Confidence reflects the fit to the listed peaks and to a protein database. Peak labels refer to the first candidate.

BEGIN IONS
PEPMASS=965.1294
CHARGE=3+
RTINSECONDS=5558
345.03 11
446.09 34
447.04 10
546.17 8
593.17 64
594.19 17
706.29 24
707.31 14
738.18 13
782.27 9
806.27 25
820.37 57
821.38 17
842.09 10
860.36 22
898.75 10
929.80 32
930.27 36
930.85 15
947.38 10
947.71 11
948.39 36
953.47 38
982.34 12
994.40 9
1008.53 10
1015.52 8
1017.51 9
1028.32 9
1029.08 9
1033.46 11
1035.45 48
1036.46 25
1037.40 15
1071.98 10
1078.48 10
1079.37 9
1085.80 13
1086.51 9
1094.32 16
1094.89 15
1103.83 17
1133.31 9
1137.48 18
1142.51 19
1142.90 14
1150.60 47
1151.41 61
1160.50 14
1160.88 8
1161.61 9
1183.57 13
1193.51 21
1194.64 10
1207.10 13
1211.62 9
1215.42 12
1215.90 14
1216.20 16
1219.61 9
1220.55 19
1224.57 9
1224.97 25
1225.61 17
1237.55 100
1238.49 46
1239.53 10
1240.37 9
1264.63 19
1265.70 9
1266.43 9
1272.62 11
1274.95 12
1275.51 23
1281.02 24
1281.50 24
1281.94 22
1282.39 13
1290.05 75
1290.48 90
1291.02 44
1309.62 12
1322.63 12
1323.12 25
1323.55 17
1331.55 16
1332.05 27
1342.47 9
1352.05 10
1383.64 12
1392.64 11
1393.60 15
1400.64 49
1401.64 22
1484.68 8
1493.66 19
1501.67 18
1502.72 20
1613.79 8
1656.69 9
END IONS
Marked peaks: y4 (446.09) | y5 +F (593.17) | y6 +L (706.29) | y7 +N (820.37) | y8 +Q (948.39) | y9 +S (1035.45) | y10 +D (1150.60) | y11 +S (1237.55) | y12 +Y (1400.64) | y13 +T (1501.67) | y21++ (1160.50) | y23++ +PY (1290.48) | b7 (860.36) | b10 +GFE (1193.51) | b11 +A (1264.63) | b12 +Q (1392.64) | b13 +T (1493.66) | b14 +Y (1656.69) | b16++ +SD (930.27) | b20++ (1151.41) | b21++ +F (1224.97) | b22++ +T (1275.51) | b23++ +L (1332.05) | b23-H2O++ (1322.63) | y18++ or y9-H2O (1017.51) | b19++ or y20-H2O++ (1094.32) | y4 isotope (447.04) | y5 isotope (594.19) | y6 isotope (707.31) | y7 isotope (821.38) | y9 isotope (1036.46) | b10 isotope (1194.64) | y11 isotope (1238.49) | b11 isotope (1265.70) | y12 isotope (1401.64) | y13 isotope (1502.72)
Potential peptides:
1) WKPYLGDGFEAQTYSDSQNLFTLGR, very high, 99%
Modifications: none
Formula: C132H189N33O41
Monoisotopic mass: 2892.3719 Da
Precursor mass error: -1.9 ppm
Order not shown by the fragments: W1-K2, P3-Y4, L5-D7, G8-E10, G24-R25

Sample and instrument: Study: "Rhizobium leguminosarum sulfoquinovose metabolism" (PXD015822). The sample derives from Rhizobium cf. leguminosarum. Sample details: material: whole cell lysate; treatment: sulfoquinovose. Peptides were generated by digestion with trypsin. Instrument: LTQ Orbitrap Elite, CID. Fragment m/z values are accurate only to about 0.5.